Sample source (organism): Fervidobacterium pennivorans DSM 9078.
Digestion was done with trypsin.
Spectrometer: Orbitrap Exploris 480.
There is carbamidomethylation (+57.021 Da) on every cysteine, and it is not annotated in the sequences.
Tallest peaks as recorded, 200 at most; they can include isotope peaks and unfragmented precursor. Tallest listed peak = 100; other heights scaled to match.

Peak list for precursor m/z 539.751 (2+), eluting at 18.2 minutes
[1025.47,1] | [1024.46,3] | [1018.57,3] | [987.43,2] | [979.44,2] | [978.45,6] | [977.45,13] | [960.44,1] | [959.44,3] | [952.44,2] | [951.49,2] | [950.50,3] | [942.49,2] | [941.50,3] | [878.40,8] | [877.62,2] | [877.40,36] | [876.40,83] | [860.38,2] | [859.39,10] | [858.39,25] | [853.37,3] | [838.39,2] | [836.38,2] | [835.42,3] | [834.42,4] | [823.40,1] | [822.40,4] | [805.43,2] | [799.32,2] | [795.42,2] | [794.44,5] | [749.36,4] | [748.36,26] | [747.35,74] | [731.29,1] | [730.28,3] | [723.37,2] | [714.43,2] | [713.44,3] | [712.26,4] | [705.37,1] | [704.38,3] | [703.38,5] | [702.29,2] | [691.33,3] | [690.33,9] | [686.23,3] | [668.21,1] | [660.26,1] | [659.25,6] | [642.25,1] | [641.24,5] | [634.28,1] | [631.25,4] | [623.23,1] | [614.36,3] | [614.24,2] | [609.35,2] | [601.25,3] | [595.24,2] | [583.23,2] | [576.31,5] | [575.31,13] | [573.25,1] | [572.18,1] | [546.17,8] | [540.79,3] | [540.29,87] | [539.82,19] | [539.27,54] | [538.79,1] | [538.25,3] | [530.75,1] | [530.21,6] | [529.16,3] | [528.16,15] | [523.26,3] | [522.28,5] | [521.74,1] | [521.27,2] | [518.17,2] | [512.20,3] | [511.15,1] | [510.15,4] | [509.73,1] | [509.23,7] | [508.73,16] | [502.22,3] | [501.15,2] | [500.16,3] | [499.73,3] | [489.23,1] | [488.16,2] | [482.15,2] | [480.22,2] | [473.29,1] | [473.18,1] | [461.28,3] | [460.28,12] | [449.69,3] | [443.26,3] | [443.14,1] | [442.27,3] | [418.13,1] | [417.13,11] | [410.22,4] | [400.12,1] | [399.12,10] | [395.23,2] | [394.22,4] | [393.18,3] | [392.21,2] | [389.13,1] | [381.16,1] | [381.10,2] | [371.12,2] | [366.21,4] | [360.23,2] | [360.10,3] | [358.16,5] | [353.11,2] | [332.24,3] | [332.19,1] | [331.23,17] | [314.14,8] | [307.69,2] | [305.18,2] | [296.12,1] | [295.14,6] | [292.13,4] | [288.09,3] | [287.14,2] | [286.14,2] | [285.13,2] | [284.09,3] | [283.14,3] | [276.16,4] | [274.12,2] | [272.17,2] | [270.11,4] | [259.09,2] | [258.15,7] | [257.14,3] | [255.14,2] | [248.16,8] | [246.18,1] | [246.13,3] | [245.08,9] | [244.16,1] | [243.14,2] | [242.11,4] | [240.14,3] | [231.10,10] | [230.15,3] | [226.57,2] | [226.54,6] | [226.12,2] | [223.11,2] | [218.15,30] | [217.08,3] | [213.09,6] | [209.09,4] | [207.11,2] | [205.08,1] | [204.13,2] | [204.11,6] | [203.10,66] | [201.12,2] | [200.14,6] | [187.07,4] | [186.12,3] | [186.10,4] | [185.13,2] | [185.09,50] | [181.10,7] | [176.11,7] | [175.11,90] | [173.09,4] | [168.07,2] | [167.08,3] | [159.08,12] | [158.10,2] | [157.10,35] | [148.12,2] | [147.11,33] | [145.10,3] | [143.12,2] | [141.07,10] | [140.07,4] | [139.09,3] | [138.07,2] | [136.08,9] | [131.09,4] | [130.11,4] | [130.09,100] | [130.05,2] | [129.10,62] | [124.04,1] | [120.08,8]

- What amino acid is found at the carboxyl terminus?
  Lysine, i.e. K.

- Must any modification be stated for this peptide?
  No.

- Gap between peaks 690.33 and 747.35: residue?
  The distance between the peaks is 57.02, which fits the residue mass of glycine (G), 57.02.

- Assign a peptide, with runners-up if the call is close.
  TTEGDDELAK (99%)

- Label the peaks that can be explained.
  y1-18 (129.10) | y1-17 (130.09) | y1-18 isotope (130.11) | y1-17 isotope (131.09) | y1 (147.11) | y1 isotope (148.12) | EG-28 internal (159.08) | a2 (175.11) | a2 isotope (176.11) | b2-18 (185.09) | LA internal (185.13) | b2-18 isotope (186.10) | EG internal (187.07) | y2-18 (200.14) | y2-17 (201.12) | b2 (203.10) | b2 isotope (204.11) | TE-18 internal (213.09) | DE-28 internal (217.08) | y2 (218.15) | TE internal (231.10) | DE internal (245.08) | GDD internal (288.09) | b3-18 (314.14) | y3 (331.23) | y3 isotope (332.24) | DEL internal (358.16) | DDE internal (360.10) | EGDD internal (417.13) | EGDD internal isotope (418.13) | y4-18 (442.27) | y4 (460.28) | y4 isotope (461.28) | y9-18^2 (480.22) | y9^2 (489.23) | precursor-18^2 (530.75) | y5 (575.31) | y5 isotope (576.31) | y6 (690.33) | y6 isotope (691.33) | y7 (747.35) | y7 isotope (748.36) | y7 2nd isotope (749.36) | y8-18 (858.39) | y8-18 isotope (859.39) | y8-18 2nd isotope (860.38) | y8 (876.40) | y8 isotope (877.40) | y8 2nd isotope (878.40) | y9-18 (959.44) | y9-18 isotope (960.44) | y9 (977.45) | y9 isotope (978.45) | y9 2nd isotope (979.44)